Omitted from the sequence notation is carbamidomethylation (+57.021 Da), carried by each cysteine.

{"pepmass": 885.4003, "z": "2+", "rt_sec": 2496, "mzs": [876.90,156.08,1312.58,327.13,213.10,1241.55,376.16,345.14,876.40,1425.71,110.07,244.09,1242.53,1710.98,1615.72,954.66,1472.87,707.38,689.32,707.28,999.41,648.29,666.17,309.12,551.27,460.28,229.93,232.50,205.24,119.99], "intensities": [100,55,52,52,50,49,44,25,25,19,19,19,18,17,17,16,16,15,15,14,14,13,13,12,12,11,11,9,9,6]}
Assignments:
- 156.08: y1
- 213.10: y2
- 376.16: y3
- 1241.55: y11
- 1312.58: y12
- 244.09: b2
- 345.14: b3
- 327.13: b3-H2O
- 876.40: prec-H2O++
- 876.90: prec-NH3++
- 110.07: immonium H
Suggested sequence: ENTIAGANHTHTFYGH, strong
Observed mass: 1768.786 Da
Order taken from the database: E1-N2, G6-F13

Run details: The analysed material came from Homo sapiens. Fragmentation used: HCD.